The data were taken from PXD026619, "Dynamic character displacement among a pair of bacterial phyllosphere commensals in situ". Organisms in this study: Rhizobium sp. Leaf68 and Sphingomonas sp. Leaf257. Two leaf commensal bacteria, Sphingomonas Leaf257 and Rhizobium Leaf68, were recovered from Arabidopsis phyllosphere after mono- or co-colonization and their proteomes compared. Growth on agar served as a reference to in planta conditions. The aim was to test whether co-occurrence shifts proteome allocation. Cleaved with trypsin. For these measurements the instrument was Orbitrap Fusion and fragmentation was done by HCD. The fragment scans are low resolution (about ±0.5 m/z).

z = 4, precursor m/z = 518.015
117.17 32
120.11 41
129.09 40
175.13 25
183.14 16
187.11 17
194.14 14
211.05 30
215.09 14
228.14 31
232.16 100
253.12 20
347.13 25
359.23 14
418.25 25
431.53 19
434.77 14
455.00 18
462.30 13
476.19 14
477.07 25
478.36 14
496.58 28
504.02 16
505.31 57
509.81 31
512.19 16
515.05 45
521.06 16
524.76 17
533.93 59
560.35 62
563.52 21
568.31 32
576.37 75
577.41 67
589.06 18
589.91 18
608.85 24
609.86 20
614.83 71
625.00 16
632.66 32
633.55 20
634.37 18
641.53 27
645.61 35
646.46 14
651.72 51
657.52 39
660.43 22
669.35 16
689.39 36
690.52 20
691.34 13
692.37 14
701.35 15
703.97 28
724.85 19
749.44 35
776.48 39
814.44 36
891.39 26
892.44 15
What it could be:
- VQLTGRGDTIHDSLASAN[Deamidated]GR | high
Modified residues: deamidation on N18; Chemical formula: C84H141N29O32; Intensity explained: 40%; Bonds covered: 13 of 19; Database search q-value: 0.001; Precursor neutral mass: 2068.031 Da
What each peak is:
117.17 32 ?
120.11 41 ?
129.09 40 ?
175.13 25 y1
183.14 16 ?
187.11 17 ?
194.14 14 ?
211.05 30 ?
215.09 14 ?
228.14 31 b2
232.16 100 y2
253.12 20 y5^2
347.13 25 y3
359.23 14 ?
418.25 25 y4
431.53 19 ?
434.77 14 ?
455.00 18 ?
462.30 13 ?
476.19 14 ?
477.07 25 ?
478.36 14 ?
496.58 28 ?
504.02 16 ?
505.31 57 y5
509.81 31 ?
512.19 16 ?
515.05 45 y10^2
521.06 16 ?
524.76 17 ?
533.93 59 ?
560.35 62 ?
563.52 21 ?
568.31 32 ?
576.37 75 y6
577.41 67 ?
589.06 18 ?
589.91 18 b11^2
608.85 24 ?
609.86 20 ?
614.83 71 y18^3
625.00 16 ?
632.66 32 b19^3
633.55 20 ?
634.37 18 ?
641.53 27 ?
645.61 35 ?
646.46 14 ?
651.72 51 ?
657.52 39 y19^3
660.43 22 ?
669.35 16 ?
689.39 36 y7
690.52 20 y7+i
691.34 13 ?
692.37 14 ?
701.35 15 ?
703.97 28 ?
724.85 19 ?
749.44 35 ?
776.48 39 y8
814.44 36 y16^2
891.39 26 y9
892.44 15 y9+i